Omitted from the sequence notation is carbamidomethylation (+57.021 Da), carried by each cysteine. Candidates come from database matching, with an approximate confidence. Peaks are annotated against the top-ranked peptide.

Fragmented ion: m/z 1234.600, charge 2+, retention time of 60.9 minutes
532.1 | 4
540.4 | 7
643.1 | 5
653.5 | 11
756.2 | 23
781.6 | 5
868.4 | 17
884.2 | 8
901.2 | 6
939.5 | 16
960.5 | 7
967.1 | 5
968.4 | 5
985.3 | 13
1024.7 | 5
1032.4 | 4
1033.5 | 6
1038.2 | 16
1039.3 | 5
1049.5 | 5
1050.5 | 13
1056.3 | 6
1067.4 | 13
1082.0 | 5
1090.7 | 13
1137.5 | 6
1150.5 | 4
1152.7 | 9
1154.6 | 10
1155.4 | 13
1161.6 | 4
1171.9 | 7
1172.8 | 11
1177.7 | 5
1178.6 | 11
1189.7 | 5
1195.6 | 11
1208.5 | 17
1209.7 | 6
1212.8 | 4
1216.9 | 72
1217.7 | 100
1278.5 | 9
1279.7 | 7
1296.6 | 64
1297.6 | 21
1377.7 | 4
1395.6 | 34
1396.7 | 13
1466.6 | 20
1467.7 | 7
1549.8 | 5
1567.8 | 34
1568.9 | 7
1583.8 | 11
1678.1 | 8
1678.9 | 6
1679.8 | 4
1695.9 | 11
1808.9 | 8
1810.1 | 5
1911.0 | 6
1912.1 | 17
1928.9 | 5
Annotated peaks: 1296.6: y(11), 1395.6: y(12), 1567.8: y(14), 756.2: b(6)-NH3, 1297.6: y(11) M+1, 1466.6: y(13), 868.4: y(7), 939.5: y(8), 1396.7: y(12) M+1, 1067.4: y(9), 1090.7: y(19)++, 1050.5: y(9)-NH3, 985.3: b(8)-NH3, 1155.4: b(10)-NH3, 653.5: y(5), 1695.9: y(15), 1195.6: y(10), 1583.8: b(14)-NH3, 1178.6: y(10)-NH3, 1154.6: b(10)-H2O or y(20)++, 1278.5: y(11)-H2O, 884.2: b(7)-NH3, 1808.9: y(16), 1568.9: y(14) M+1, 540.4: y(4), 1467.7: y(13) M+1, 1056.3: b(9)-NH3, 901.2: b(7), 1911.0: b(17)-H2O, 1033.5: y(18)++, 1928.9: b(17), 1549.8: y(14)-H2O, 1049.5: y(9)-H2O, 1177.7: y(10)-H2O, 643.1: b(5)-NH3, 781.6: y(6), 1377.7: y(12)-H2O, 532.1: b(4)
Best candidate: CQNEQLQTAVTQQASQIQQHK, probability 99%
Molecular formula: C100H166N34O37S
Intensity explained: 58%
Bonds covered: 16 of 20
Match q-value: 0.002
Species: Mus musculus

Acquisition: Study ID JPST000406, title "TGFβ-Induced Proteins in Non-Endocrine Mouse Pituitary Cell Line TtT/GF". Sample: Mus musculus. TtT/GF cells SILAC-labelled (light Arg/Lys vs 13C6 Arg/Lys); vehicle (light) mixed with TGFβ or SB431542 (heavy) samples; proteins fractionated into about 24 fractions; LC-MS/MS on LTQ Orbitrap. Recorded for this sample: strain: TtT/GF; material: cultured cells; silac mix: vehicle (light) and SB431542 TGFβ receptor I inhibitor (heavy); fraction: fraction 14. enzyme=trypsin. The instrument used was LTQ Orbitrap. Fragment m/z values are accurate only to about 0.5.